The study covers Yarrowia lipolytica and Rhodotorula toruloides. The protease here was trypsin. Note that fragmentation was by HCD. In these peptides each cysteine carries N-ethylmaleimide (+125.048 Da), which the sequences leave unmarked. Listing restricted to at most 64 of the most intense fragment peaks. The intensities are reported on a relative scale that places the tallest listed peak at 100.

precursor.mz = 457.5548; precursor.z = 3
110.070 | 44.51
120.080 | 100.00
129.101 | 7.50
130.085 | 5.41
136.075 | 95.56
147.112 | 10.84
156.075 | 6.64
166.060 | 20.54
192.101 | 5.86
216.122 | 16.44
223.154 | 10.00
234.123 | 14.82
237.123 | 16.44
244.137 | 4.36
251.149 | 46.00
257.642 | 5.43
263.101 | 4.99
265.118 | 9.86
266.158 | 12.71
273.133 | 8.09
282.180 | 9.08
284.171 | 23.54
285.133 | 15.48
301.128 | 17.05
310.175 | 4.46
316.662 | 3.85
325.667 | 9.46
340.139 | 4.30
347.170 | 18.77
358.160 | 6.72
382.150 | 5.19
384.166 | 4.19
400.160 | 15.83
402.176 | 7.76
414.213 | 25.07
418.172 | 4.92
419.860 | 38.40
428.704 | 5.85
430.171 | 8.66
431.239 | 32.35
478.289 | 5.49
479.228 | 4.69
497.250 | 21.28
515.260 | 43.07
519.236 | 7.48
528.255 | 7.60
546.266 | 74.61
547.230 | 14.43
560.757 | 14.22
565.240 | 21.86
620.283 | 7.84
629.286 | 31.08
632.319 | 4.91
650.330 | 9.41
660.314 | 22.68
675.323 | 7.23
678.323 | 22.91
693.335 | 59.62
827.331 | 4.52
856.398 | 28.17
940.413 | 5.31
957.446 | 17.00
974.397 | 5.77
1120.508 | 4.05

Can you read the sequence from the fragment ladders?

With m/z 457.5548 and charge 3+, the precursor has a neutral mass of 1369.643 Da.

y-ion ladder, read starting at the C-terminus, from H2O plus a proton (19.018):
y1 147.112: +128.094 = K
y2 284.171: +137.059 = H
y3 431.239: +147.068 = F
y4 546.266: +115.027 = D
y5 693.335: +147.069 = F
y6 856.398: +163.063 = Y
y7 957.446: +101.048 = T
y8 1120.508: +163.062 = Y
Mass difference, last y ion to MH+: 250.14 = a gap, perhaps H + L/I

b series from the N-terminal end, starting value H+ (1.007):
b2 251.149: +250.142 = a gap, perhaps H + L/I
b3 414.213: +163.064 = Y
b4 515.260: +101.047 = T
b5 678.323: +163.063 = Y
b7 940.413: +262.090 = a gap, perhaps D + F, or M + M
From: last b ion; to: whole peptide (MH+ - H2O); difference: 412.23 = an unassigned stretch

What the steps support is <gap 250.142>YTYFDFHK; they leave the rest open.

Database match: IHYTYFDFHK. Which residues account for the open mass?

IH accounts for the 250.142 gap (calc. 250.143).
Its calculated mass is 1369.646 Da, and the precursor gives 1369.643.

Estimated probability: 99%
What each peak is:
m/z 110.070: Imm-H
m/z 120.080: Imm-F
m/z 129.101: y1-H2O
m/z 130.085: y1-NH3
m/z 136.075: Imm-Y
m/z 147.112: y1
m/z 216.122: y3++
m/z 223.154: a2
m/z 237.123: YT-CO internal
m/z 251.149: b2
m/z 263.101: FD internal
m/z 265.118: YT internal
m/z 266.158: y2-H2O
m/z 273.133: HY-CO internal
m/z 284.171: y2
m/z 285.133: FH internal
m/z 301.128: HY internal
m/z 347.170: y5++
m/z 384.166: HYT-H2O internal
m/z 400.160: DFH internal
m/z 402.176: HYT internal
m/z 414.213: b3
m/z 419.860: y9+++
m/z 428.704: y6++
m/z 431.239: y3
m/z 479.228: y7++
m/z 497.250: b4-H2O
m/z 515.260: b4
m/z 528.255: y4-H2O
m/z 546.266: y4
m/z 547.230: FDFH internal
m/z 560.757: y8++
m/z 565.240: HYTY internal
m/z 620.283: y9-H2O++
m/z 629.286: y9++
m/z 650.330: a5
m/z 660.314: b5-H2O
m/z 675.323: y5-H2O
m/z 678.323: b5
m/z 693.335: y5
m/z 856.398: y6
m/z 940.413: b7
m/z 957.446: y7
m/z 1120.508: y8